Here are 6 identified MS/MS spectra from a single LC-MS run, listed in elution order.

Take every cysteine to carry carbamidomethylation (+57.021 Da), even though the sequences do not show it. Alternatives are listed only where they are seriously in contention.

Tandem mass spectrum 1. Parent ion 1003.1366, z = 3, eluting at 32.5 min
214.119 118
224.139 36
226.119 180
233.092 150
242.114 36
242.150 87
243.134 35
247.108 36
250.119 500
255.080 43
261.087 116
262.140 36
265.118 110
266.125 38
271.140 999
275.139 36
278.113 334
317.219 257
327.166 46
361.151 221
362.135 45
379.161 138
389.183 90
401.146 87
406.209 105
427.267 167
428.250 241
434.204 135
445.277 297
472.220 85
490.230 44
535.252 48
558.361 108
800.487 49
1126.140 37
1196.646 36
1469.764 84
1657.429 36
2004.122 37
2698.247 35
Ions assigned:
214.119 VN internal
242.150 IQ internal
243.134 EL internal
247.108 YT-18 internal
250.119 NY-28 internal
265.118 YT internal
266.125 GHA internal
271.140 b3
278.113 NY internal
317.219 y3
361.151 NYT-18 internal
379.161 NYT internal
406.209 a4
427.267 y4-18
428.250 y4-17
434.204 b4
445.277 y4
535.252 b5
558.361 y5
800.487 y7
1196.646 y11
1469.764 y13
Call: GVNYTMSSACATSAHCIGHAMELIQLGK, probability 90%
Molecular formula: C125H203N37O41S4 | Cleavages seen: 9 of 27 | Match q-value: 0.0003 | Measured neutral mass: 3006.388 Da

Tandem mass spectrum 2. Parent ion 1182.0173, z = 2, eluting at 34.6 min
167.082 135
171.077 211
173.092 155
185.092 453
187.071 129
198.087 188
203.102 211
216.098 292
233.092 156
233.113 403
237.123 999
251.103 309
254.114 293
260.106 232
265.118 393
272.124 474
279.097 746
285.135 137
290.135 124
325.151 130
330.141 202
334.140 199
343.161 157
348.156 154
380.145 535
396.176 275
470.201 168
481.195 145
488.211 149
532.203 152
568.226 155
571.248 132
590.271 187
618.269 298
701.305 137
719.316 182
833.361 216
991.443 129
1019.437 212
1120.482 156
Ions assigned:
187.071 b2
198.087 GTG-18 internal
216.098 GTG internal
233.113 y2
272.124 STT-18 internal
290.135 STT internal
330.141 TGGN internal
334.140 b3
380.145 TYD internal
396.176 y3
481.195 TTYD internal
590.271 a5
618.269 b5
701.305 b6-18
719.316 b6
833.361 b7
991.443 a8
1019.437 b8
1120.482 b9
Call: GEFFHTNWTGTGGNTASTTYDV, probability 90%
Molecular formula: C104H143N27O37 | Cleavages seen: 9 of 21 | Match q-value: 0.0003 | Measured neutral mass: 2362.020 Da

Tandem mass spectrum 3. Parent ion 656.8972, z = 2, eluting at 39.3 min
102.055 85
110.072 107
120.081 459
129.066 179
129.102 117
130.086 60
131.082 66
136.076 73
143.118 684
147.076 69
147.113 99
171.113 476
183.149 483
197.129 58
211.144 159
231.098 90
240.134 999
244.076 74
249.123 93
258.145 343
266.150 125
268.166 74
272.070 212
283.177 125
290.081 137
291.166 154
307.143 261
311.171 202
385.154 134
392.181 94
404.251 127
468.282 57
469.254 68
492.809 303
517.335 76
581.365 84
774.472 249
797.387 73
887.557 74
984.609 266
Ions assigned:
129.102 y1-18
130.086 y1-17
143.118 a2
147.113 y1
171.113 b2
183.149 PI-28 internal
211.144 PI internal
240.134 b3-18
258.145 b3
268.166 PIG internal
291.166 y3
311.171 b4-18
404.251 y4
468.282 PIGSL internal
492.809 y10^2
517.335 y5
581.365 PIGSLL internal
774.472 y8
887.557 y9
984.609 y10
Call: GLSAPIGSLLLGSK, probability 99%
Molecular formula: C59H105N15O18 | Cleavages seen: 9 of 13 | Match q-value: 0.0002 | Measured neutral mass: 1311.780 Da

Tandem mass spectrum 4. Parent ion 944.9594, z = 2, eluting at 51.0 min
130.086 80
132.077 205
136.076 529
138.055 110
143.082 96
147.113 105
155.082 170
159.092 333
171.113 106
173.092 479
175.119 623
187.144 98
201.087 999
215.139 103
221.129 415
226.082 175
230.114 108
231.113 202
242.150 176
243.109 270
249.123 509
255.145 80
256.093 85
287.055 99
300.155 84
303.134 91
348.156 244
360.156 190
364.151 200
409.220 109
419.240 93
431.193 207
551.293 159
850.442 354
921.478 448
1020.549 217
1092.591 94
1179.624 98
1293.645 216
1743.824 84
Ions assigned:
136.076 Y immonium
143.082 AA internal
171.113 AV internal
173.092 a2
175.119 y1
201.087 b2
221.129 FT-28 internal
231.113 FT-18 internal
242.150 AVA internal
249.123 FT internal
300.155 GLE internal
348.156 b3
364.151 TFD internal
409.220 y3
431.193 b4-18
551.293 y5
850.442 y8
921.478 y9
1020.549 y10
1293.645 y13
Call: AEFTFDSAVAGLEAAYAR, probability 99%
Molecular formula: C85H125N21O28 | Cleavages seen: 9 of 17 | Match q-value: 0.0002 | Measured neutral mass: 1887.904 Da

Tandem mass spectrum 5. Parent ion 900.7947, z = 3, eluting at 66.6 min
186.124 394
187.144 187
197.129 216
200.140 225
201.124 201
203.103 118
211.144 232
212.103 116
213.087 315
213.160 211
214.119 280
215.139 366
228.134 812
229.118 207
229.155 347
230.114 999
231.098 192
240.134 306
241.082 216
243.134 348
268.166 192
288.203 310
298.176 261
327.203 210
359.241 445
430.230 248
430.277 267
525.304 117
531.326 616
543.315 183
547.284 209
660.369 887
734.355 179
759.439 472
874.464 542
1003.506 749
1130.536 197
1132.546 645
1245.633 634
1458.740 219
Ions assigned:
186.124 NV-28 internal
187.144 TI-28 internal
197.129 TI-18 internal
200.140 IN-28 internal
201.124 VE-28 internal
203.103 b2
213.087 ET-18 internal
213.160 VI internal
214.119 NV internal
215.139 TI internal
228.134 IN internal
229.118 VE internal
231.098 ET internal
243.134 LE internal
288.203 y2
298.176 b3-18
327.203 VIN internal
359.241 y3
430.230 b4
430.277 y4
525.304 b5-18
531.326 y5
543.315 b5
660.369 y6
759.439 y7
874.464 y8
1003.506 y9
1132.546 y10
1245.633 y11
1458.740 y13
Call: TTINLGDEEGVINVLEEDVETAALR, probability 99%
Molecular formula: C114H190N30O45 | Cleavages seen: 14 of 24 | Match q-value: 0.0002 | Measured neutral mass: 2699.362 Da

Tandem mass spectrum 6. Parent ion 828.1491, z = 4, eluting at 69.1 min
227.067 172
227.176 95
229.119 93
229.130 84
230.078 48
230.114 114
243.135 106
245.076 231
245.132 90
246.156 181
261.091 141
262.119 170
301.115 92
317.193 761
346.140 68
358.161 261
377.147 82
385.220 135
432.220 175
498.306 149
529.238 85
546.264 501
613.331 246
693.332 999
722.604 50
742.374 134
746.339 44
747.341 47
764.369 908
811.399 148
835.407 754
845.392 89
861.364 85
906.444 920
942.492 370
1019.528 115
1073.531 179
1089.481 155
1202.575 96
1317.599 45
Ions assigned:
227.067 DE-18 internal
227.176 LI internal
229.119 VE internal
229.130 y2-17
230.078 ND internal
243.135 EI internal
245.076 DE internal
245.132 LM internal
246.156 y2
261.091 ME internal
262.119 FN internal
301.115 NDA internal
317.193 y3
358.161 EID internal
377.147 FND internal
385.220 b3
432.220 y4
498.306 b4
529.238 y5-17
546.264 y5
613.331 b5
693.332 y6
742.374 b6
747.341 y7-17
764.369 y7
811.399 b7-18
835.407 y8
845.392 b14^2
906.444 y9
942.492 b8
1019.528 y10
1073.531 b9
1089.481 b18^2
1202.575 b10
1317.599 b11
Call: RVEIDESLMEDDKEMLEDLIAAAFNDAAR, probability 99%
Molecular formula: C139H225N37O52S2 | Cleavages seen: 19 of 28 | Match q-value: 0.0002 | Measured neutral mass: 3308.567 Da

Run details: Sample from Vibrio anguillarum. Proteolysis was carried out with trypsin. Acquired on Q Exactive with HCD.